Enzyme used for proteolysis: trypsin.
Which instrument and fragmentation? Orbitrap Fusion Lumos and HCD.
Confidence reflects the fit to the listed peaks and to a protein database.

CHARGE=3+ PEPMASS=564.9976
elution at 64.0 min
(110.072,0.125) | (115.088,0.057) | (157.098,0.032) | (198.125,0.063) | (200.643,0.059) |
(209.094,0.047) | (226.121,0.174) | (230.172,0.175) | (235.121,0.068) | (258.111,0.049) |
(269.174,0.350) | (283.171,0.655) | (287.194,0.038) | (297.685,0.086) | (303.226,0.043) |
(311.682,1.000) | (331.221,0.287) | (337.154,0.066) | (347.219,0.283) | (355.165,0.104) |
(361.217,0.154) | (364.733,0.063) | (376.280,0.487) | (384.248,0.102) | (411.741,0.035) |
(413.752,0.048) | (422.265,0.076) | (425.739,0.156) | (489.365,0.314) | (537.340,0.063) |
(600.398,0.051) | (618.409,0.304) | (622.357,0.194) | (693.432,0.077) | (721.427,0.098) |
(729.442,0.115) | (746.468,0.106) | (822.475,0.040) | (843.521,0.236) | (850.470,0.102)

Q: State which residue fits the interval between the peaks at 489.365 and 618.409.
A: The gap equals 129.044 and corresponds to glutamate (E), which has a residue mass of 129.043.

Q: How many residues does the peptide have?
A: Number of residues: 11.

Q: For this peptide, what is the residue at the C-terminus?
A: K, that is, lysine.

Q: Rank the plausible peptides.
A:
- (tmt)-TPHGVEPQEIK(tmt), probability 99%

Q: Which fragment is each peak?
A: {"b4 2+": 311.682, "b3 2+": 283.171, "y1": 376.280, "y2": 489.365, "y3": 618.409, "b1": 331.221, "y5": 843.521, "b4": 622.357, "intact tag": 230.172, "int PQ": 226.121, "b6 2+": 425.739, "b5 2+": 361.217, "imm H": 110.072, "y4-NH3": 729.442, "y4": 746.468, "int EPQ": 355.165, "b6": 850.470, "b5": 721.427, "a5": 693.432, "y5 2+": 422.265, "int PH": 235.121, "int EPQ-H2O": 337.154, "int PQ-CO": 198.125, "y4-H2O 2+": 364.733, "a3": 537.340, "y3-H2O": 600.398, "int QE": 258.111, "y5-NH3 2+": 413.752, "a1": 303.226, "a6": 822.475, "int GV": 157.098}